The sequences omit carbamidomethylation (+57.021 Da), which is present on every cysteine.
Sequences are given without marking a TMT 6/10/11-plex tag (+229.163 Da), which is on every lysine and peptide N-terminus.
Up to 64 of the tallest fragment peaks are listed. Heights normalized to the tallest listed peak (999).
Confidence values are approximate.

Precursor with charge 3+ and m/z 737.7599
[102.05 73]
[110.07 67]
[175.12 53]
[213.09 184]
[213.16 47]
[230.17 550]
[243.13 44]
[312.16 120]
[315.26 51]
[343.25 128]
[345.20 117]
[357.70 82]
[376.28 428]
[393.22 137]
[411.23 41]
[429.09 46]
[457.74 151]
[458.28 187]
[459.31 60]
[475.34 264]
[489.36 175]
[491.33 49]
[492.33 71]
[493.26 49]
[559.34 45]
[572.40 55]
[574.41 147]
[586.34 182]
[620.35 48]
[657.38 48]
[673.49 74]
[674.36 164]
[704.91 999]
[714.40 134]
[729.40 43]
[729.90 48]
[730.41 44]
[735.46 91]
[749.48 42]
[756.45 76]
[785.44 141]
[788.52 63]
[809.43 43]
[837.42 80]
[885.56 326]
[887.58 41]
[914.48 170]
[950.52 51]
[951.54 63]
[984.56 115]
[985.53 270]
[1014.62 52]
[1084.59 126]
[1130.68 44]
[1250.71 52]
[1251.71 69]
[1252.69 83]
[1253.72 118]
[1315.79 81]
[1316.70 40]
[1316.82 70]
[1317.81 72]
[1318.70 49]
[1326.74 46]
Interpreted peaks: 376.28: y1 +K, 475.34: y2 +V, 574.41: y3 +V, 673.49: y4 +V, 788.52: y5 +D, 885.56: y6 +P, 1014.62: y7 +E, 586.34: b3 +QLD, 714.40: b4 +Q, 785.44: b5 +A, 914.48: b6 +E, 1084.59: b8 +AV, 704.91: y11-H2O++, 213.09: internal PD, 213.16: internal VL, 243.13: internal LE, 312.16: internal PDV, 411.23: internal PDVV, 102.05: Imm-E, 230.17: tag ion
Leading candidate: QLDQAEAVLEPDVVVK
Confidence in the match: 0.95
Competing matches: none
PTMs: only the fixed ones | Chemical formula: C93[13C]8H169N21[15N]2O31 | Calculated mass: 2210.2564 Da | Matched intensity: 54% | Observed mass: 2210.258 Da | Residues whose order the peaks leave open: Q1-D3, A7-V8

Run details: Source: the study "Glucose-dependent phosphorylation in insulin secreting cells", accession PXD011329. Material from Rattus norvegicus was analysed. Sample conditions: strain: INS-1E; material: cell lysate; medium: Krebs-Ringer bicarbonate HEPES buffer; multiplexed conditions: high glucose 16.7 mM and low glucose 2.5 mM at 5, 30 and 60 min. The digesting enzyme was trypsin. Acquired on LTQ Orbitrap Elite.